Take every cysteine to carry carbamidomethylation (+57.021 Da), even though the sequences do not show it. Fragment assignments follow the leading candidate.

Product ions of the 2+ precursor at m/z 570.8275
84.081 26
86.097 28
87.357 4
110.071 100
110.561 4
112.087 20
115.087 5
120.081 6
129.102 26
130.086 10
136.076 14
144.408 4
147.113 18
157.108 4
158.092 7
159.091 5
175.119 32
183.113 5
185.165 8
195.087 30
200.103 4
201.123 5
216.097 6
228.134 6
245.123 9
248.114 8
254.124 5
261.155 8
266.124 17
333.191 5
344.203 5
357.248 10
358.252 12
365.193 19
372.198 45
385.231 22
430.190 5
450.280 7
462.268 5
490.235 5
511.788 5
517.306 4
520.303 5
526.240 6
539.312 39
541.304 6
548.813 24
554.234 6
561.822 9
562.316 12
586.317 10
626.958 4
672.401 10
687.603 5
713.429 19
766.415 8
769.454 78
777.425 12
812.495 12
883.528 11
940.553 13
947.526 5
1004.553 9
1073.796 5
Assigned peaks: 175.12 is y1 +R, 462.27 is y4 +SIS, 672.40 is y6 +PI, 769.45 is y7 +P, 385.23 is y7^2, 520.30 is y9^2 +NR, 216.10 is b2 +TN, 372.20 is b3 +R, 766.42 is b7, 157.11 is y1-H2O, 158.09 is y1-NH3, 245.12 is y2-NH3, 511.79 is y9-NH3^2, 344.20 is a3, 561.82 is p-H2O^2, 562.32 is p-NH3^2, 86.10 is imm(L/I), 112.09 is imm(R-NH3)
Proposed sequence: TNRPPISISR
Estimated confidence: confident, 99%
Other contenders: -
Modified residues: none; Chemical formula: C48H85N17O15; Calculated mass: 1139.6411 Da; Bond coverage: 7 of 9; Order taken from the database: P5-I6, I8-S9
Likely co-fragmented peptide: HGAVIM(ox)TGIAR [z=2] - 195.09 is b2, 266.12 is b3, 365.19 is b4, 517.31 is y5, 777.43 is y7, 947.53 is y9, 1004.55 is y10

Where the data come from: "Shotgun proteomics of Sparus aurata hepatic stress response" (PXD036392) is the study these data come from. The sample was taken from Sparus aurata. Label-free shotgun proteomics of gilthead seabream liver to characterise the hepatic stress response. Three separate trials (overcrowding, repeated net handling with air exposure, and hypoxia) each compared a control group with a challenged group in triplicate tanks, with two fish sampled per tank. Experimental condition: material: liver; trial: net handling; time: 45 days. The enzyme used for digestion was trypsin. The peptides were measured on Q Exactive.